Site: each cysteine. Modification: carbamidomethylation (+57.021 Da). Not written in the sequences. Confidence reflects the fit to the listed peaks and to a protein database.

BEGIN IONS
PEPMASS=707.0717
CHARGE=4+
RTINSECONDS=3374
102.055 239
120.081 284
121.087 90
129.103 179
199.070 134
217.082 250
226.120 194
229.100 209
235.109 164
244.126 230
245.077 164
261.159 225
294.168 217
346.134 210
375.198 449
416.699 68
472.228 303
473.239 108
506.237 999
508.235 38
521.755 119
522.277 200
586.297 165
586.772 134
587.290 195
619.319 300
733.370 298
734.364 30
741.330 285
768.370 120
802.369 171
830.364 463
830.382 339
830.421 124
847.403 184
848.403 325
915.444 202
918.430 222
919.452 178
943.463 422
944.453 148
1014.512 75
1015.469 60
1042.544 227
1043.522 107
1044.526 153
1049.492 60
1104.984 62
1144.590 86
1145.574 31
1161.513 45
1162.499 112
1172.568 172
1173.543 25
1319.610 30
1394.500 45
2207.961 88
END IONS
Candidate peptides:
1. RHFCGTALVEFSEEDEANNIMNNK	high, 99%
Modifications: only the fixed ones | Precursor error: +1.1 ppm | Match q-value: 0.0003 | Precursor neutral mass: 2824.258 Da | Order not shown by the fragments: R1-H2, F3-A7, F11-E14, D15-E16, N23-K24
Labelled peaks: immonium E (102.055) | immonium F (120.081) | y1-H2O (129.103) | SE-H2O internal (199.070) | SE internal (217.082) | FS internal (235.109) | y2-NH3 (244.126) | ED internal (245.077) | y2 (261.159) | b2 (294.168) | y3 (375.198) | b8++ (472.228) | y4 (506.237) | b10++ (586.297) | y5 (619.319) | y6 (733.370) | b6-H2O (741.330) | b7 (830.364) | y7-NH3 (830.382) | y7 (847.403) | y8 (918.430) | b8 (943.463) | b9 (1042.544) | y10 (1162.499) | y20-NH3 (2207.961)

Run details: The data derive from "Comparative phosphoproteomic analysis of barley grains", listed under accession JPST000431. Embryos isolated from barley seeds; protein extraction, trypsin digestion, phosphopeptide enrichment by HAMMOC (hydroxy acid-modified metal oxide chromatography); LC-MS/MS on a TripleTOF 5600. Sample conditions: organism: Hordeum vulgare; material: seed embryo; extract: phosphopeptide enrichment (HAMMOC). Proteolysis was carried out with trypsin. The data come from TripleTOF 5600.